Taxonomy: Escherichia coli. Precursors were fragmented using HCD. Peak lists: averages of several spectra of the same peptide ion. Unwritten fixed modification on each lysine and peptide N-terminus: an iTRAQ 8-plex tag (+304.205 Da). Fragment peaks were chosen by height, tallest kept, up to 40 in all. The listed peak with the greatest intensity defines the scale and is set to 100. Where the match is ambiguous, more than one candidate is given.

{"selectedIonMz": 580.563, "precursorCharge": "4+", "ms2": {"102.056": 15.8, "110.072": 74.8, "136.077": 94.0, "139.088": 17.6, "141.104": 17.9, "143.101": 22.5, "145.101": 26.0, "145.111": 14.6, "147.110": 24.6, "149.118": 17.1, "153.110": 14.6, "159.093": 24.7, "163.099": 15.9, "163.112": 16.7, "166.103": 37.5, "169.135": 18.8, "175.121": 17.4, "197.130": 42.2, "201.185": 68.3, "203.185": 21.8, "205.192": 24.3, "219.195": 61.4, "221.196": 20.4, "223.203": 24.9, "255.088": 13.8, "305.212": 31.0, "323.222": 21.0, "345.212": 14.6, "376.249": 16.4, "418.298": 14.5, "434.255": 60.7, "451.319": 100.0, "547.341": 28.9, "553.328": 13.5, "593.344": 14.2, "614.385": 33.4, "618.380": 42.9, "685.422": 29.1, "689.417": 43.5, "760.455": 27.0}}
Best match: ELAAAASSADEGASVAYK (confidence 90%)
Molecular formula: C86[13C]14H163N25[15N]2O35
Calculated monoisotopic mass: 2318.2215 Da
Intensity explained: 41%
Backbone bonds with an ion: 8 of 17
What each peak is:
mz,ion
451.319,y1
614.385,y2
685.422,y3
434.255,b1
547.341,b2
618.380,b3
689.417,b4
760.455,b5
102.056,E immonium
136.077,Y immonium
305.212,cleaved tag